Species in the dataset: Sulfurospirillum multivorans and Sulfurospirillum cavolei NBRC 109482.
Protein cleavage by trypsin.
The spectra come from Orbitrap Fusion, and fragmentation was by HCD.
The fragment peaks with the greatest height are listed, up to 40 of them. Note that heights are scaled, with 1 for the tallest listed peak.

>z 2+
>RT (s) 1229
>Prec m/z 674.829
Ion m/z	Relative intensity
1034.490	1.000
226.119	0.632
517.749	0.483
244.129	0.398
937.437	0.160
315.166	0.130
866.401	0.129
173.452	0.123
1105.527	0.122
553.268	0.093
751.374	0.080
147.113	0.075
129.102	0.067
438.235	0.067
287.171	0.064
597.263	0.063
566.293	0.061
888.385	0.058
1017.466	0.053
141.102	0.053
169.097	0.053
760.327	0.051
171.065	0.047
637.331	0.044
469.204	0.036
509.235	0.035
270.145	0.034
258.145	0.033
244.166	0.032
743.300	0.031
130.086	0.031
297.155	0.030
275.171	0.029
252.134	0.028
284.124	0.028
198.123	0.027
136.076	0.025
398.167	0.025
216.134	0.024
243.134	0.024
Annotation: 147.113 = y1 +K | 275.171 = y2 +Q | 438.235 = y3 +Y | 566.293 = y4 +Q | 637.331 = y5 +A | 751.374 = y6 +N | 866.401 = y7 +D | 937.437 = y8 +A | 1034.490 = y9 +P | 517.749 = y9++ | 1105.527 = y10 +A | 553.268 = y10++ | 244.129 = b3 +GSV | 315.166 = b4 +A | 129.102 = y1-H2O | 130.086 = y1-NH3 | 258.145 = y2-NH3 | 1017.466 = y9-NH3 | 509.235 = y9-NH3++ | 226.119 = b3-H2O | 297.155 = b4-H2O | 216.134 = a3 | 287.171 = a4 | 141.102 = internal AP-CO | 169.097 = internal AP | 284.124 = internal PAD | 398.167 = internal PADN | 469.204 = internal PADNA | 597.263 = internal PADNAQ | 136.076 = imm. Y
Top hit: GSVAPADNAQYQK
Posterior probability: 99%
PTMs: none
Elemental formula: C57H89N17O21
Calculated monoisotopic mass: 1347.6419 Da
Share of listed intensity explained: 90%
Cleavages seen: 10 of 12
Cleavage: one end was not made by the enzyme